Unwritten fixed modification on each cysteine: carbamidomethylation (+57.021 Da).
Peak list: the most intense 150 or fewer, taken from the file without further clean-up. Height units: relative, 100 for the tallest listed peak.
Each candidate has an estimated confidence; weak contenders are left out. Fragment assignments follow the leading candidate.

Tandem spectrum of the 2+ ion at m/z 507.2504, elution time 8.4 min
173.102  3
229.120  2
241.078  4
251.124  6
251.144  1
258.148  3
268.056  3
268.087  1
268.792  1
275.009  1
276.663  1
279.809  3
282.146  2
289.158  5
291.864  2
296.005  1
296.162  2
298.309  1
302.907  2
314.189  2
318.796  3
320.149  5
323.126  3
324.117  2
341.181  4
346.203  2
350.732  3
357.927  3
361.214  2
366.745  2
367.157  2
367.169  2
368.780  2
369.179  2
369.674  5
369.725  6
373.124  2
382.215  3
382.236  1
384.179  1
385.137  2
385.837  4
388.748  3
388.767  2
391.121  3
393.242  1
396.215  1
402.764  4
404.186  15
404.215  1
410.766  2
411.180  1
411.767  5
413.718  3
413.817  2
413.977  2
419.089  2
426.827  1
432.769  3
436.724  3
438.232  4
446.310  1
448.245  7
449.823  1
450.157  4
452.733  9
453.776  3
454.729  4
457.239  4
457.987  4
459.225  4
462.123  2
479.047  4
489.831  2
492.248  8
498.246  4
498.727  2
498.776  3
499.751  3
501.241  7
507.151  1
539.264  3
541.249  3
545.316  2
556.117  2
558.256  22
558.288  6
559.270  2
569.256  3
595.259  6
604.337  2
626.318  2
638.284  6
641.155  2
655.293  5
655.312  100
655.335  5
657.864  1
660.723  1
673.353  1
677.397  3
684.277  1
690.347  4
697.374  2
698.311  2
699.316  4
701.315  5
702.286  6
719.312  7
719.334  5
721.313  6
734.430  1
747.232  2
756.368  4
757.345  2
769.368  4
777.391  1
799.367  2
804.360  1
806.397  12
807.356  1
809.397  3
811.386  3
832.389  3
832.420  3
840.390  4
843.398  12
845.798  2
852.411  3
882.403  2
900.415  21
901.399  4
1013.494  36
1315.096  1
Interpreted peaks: 289.16 y2 +NR | 404.19 y3 +D | 501.24 y4 +P | 558.26 y5 +G | 655.31 y6 +P | 756.37 y7 +T | 843.40 y8 +S | 900.42 y9 +G | 258.15 b3 +LGS | 638.28 y6-NH3 | 369.67 y7-H2O++ | 882.40 y9-H2O | 341.18 b4-H2O | 438.23 b5-H2O | 498.25 prec-H2O++ | 1013.49 prec
Plausible peptides:
1) LGSTPGPDNR (confidence 99%)
PTMs: none | Formula: C41H68N14O16 | Share of listed intensity explained: 42% | From protein: EZH inhibitory protein (EZHIP, A0A3Q1LG88) | Location: 426-435 | Taxon: Bos taurus

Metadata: The origin of the sample is Bos taurus. Recorded for this sample: material: pool of 4 embryos; time: 8-12 cell stage. The proteins had been digested by trypsin. Data acquired on timsTOF.